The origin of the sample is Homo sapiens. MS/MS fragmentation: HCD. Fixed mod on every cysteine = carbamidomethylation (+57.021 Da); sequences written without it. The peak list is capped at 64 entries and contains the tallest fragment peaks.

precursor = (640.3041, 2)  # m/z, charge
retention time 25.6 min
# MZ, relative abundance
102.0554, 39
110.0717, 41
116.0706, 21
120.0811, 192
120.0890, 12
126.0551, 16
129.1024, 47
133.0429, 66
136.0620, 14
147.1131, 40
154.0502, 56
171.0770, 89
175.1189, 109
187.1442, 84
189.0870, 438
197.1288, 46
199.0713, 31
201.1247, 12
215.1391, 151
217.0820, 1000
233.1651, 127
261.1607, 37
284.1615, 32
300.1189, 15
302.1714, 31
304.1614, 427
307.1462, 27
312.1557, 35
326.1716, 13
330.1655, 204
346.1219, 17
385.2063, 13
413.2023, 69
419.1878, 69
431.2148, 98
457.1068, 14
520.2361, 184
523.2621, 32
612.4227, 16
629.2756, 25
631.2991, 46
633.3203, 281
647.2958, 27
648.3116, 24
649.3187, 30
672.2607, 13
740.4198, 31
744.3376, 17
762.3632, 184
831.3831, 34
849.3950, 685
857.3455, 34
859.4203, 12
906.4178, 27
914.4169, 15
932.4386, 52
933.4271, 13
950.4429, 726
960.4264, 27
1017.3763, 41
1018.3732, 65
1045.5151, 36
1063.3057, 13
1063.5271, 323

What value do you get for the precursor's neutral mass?
Neutral mass = 2 × (m/z − 1.00728) = 1278.594 Da.

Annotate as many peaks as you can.
217.0820 b2 | 950.4429 y8 | 849.3950 y7 | 189.0870 a2 | 304.1614 y2 | 1063.5271 y9 | 633.3203 y5 | 330.1655 b3 | 520.2361 y4 | 762.3632 y6 | 215.1391 LT internal | 175.1189 y1 | 431.2148 b4 | 187.1442 LT-CO internal | 413.2023 b4-H2O | 419.1878 y3 | 932.4386 y8-H2O | 631.2991 precursor-H2O(2+) | 197.1288 LT-H2O internal | 102.0554 immonium E | 1045.5151 y9-H2O | 312.1557 b3-H2O | 831.3831 y7-H2O | 523.2621 y9-H2O(2+) | 302.1714 a3 | 199.0713 b2-H2O | 629.2756 b6-H2O | 346.1219 TDE internal

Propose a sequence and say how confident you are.
* SELTSELTDER (99%)

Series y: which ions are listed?
y1, y2, y3, y4, y5, y6, y7, y8 and y9.

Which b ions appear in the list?
b2, b3 and b4.

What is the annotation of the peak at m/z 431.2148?
m/z 431.2148 is assigned as b4, that is, the first 4 residues (SELT), charge 1+.

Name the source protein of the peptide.
Unconventional myosin-XVIIIa (MYO18A, Q92614), residues 1292 to 1302.